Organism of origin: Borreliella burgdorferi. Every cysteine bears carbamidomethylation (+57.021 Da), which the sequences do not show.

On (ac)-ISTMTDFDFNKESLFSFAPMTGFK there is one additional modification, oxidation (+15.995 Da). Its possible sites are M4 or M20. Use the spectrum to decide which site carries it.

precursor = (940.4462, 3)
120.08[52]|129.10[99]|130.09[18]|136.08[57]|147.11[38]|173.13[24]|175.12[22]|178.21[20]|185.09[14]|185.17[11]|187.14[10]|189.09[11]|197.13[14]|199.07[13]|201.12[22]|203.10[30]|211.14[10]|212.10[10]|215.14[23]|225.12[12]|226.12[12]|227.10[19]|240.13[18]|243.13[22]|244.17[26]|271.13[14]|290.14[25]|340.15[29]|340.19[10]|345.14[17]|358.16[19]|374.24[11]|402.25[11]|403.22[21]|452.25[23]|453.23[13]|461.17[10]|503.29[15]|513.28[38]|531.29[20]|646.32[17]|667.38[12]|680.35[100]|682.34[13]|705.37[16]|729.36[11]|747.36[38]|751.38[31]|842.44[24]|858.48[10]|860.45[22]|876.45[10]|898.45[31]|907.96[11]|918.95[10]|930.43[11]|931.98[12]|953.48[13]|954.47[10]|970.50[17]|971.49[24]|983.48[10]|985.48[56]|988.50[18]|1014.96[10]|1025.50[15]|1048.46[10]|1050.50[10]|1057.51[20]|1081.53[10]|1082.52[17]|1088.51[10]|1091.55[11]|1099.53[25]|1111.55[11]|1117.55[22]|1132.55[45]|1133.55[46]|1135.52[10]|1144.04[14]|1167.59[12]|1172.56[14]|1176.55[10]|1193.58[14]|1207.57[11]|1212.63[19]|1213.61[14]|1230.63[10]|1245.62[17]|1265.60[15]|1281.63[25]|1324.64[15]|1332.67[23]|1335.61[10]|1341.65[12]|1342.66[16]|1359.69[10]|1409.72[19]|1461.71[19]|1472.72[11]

The modified site is M4, giving (ac)-ISTM(ox)TDFDFNKESLFSFAPMTGFK. With the modification on M4 there is a fit to y6 at 680.35, y9 at 985.48 and y10 at 1132.55; with it on M20 there is not.

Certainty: 90%
Peak identities: 120.08 [immonium F] | 129.10 [y1-H2O] | 130.09 [y1-NH3] | 147.11 [y1] | 215.14 [a2] | 225.12 [b2-H2O] | 243.13 [b2] | 452.25 [y4] | 680.35 [y6] | 751.38 [y7] | 898.45 [y8] | 983.48 [y17²⁺] | 985.48 [y9] | 1132.55 [y10] | 1133.55 [y10 isotope] | 1332.67 [y12] | 1461.71 [y13]